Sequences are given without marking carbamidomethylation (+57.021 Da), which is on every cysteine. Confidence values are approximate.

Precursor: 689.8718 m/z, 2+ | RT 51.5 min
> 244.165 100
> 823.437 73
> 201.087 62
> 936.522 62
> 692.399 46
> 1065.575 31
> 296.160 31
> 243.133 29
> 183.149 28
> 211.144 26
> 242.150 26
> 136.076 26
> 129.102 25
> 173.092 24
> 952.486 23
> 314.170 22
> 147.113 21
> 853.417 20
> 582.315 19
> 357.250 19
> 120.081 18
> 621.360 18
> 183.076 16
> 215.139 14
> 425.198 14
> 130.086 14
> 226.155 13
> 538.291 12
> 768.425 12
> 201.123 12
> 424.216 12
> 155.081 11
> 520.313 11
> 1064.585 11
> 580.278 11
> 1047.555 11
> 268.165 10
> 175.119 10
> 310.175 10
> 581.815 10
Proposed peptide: EALQLMATYLPK as its M+1 isotope
Est. probability: 60%
Not ruled out: EALQ[Deamidated]LMATYLPK (confidence 30%)
The extra dalton could be deamidation or an isotope peak.
Organism: Homo sapiens
Neutral mass: 1377.729 Da (M+1 peak)
Fragment ions for the first candidate:
* 129.102 = y(1)-H2O
* 130.086 = y(1)-NH3
* 136.076 = Imm-Y
* 147.113 = y(1)
* 173.092 = a(2)
* 183.076 = b(2)-H2O
* 183.149 = LP-CO internal
* 201.087 = b(2)
* 211.144 = LP internal
* 226.155 = y(2)-H2O
* 242.150 = LQ internal
* 244.165 = y(2)
* 296.160 = b(3)-H2O
* 314.170 = b(3)
* 357.250 = y(3)
* 424.216 = b(4)-H2O
* 520.313 = y(4)
* 538.291 = b(5)-NH3
* 621.360 = y(5)
* 692.399 = y(6)
* 823.437 = y(7)
* 936.522 = y(8)
* 1047.555 = y(9)-NH3
* 1064.585 = y(9)

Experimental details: Sample from Homo sapiens. Enzymatic digestion was performed using trypsin. Fragmented by HCD.